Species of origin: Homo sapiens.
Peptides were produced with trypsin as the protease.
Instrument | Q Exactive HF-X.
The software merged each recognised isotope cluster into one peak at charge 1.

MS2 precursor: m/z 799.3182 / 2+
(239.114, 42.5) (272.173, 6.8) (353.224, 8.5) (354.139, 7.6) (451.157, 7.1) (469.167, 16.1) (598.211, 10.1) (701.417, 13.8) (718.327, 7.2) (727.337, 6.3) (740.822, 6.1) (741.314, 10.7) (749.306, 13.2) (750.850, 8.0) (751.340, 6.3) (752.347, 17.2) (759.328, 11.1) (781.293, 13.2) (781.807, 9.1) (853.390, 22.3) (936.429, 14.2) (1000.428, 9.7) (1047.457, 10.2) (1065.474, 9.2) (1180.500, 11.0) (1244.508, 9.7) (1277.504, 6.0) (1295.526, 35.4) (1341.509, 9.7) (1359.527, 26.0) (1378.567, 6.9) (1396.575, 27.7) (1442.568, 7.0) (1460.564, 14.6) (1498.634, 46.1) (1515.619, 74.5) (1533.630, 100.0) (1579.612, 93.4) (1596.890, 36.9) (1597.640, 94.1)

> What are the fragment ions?
y3 (353.224); y6 (752.347); y7 (853.390); y8 (1000.428); y10 (1244.508); y11 (1359.527); y12 (1460.564); b2 (239.114); b3 (354.139); b4 (469.167); b5 (598.211); y8-64 (936.429); y9-64 (1065.474); y10-64 (1180.500); y11-64 (1295.526); y11-18 (1341.509); y12-64 (1396.575); y12-18 (1442.568); b4-18 (451.157); p (1597.640)

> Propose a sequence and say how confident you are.
  HTDDEM[+15.9949]TGY[+79.9663]VATR[+6.0201] (99%)

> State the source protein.
Mitogen-activated protein kinase 14 (MAPK14, Q16539), residues 174 to 186.